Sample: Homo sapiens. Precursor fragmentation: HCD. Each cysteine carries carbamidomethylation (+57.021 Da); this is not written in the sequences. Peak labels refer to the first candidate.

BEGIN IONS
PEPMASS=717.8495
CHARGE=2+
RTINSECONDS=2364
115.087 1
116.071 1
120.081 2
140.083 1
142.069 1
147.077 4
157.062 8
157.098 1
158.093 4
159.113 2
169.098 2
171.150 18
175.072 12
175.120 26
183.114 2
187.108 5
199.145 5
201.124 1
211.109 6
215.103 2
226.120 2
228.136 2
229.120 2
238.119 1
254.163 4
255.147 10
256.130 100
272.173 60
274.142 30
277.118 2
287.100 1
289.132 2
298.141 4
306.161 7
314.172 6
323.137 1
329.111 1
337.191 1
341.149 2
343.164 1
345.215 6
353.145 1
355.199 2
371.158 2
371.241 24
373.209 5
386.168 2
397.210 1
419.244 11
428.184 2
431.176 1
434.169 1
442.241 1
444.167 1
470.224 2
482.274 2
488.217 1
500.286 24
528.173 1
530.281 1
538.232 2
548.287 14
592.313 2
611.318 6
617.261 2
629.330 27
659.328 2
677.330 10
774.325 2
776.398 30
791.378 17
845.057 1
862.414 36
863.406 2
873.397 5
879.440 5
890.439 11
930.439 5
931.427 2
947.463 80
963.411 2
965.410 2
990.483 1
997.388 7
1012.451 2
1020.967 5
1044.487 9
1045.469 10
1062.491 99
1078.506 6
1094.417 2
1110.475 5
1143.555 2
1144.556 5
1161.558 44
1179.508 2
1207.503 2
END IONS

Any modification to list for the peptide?
No modification to report.

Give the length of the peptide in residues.
13 residues.

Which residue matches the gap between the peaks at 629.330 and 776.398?
The step is 147.068; phenylalanine (F) has residue mass 147.068 and matches it.

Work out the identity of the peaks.
256.130 is b_3-H2O+, 1062.491 is y_9+, 947.463 is y_8+, 272.173 is y_2+, 1161.558 is y_10+, 776.398 is y_6+, 274.142 is b_3+, 629.330 is y_5+, 175.120 is y_1+, 500.286 is y_4+, 371.241 is y_3+, 171.150 is internal VV-CO, 175.072 is b_2+, 890.439 is y_7+, 1045.469 is y_9-NH3+, 255.147 is y_2-NH3+, 1044.487 is y_9-H2O+, 157.062 is b_2-H2O+, 345.215 is a_4+, 314.172 is internal VVD, 611.318 is y_5-H2O+, 211.109 is internal EV-H2O, 930.439 is y_8-NH3+, 199.145 is internal VV, 187.108 is internal SV, 373.209 is b_4+, 147.077 is a_2+, 158.093 is y_1-NH3+, 254.163 is y_2-H2O+, 169.098 is internal SV-H2O, 229.120 is internal EV, 1143.555 is y_10-H2O+, 215.103 is internal VD, 159.113 is internal SV-CO, 482.274 is y_4-H2O+, 277.118 is internal FE, 120.081 is Imm-F, 470.224 is b_5-H2O+, 386.168 is internal VDGN, 355.199 is b_4-H2O+, 201.124 is internal EV-CO, 434.169 is internal DGNF, 287.100 is internal DGN

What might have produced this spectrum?
SSVVDGNFEEVPR [0.99]

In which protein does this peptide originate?
Small RNA 2'-O-methyltransferase (HENMT1, Q5T8I9), residues 9 to 21.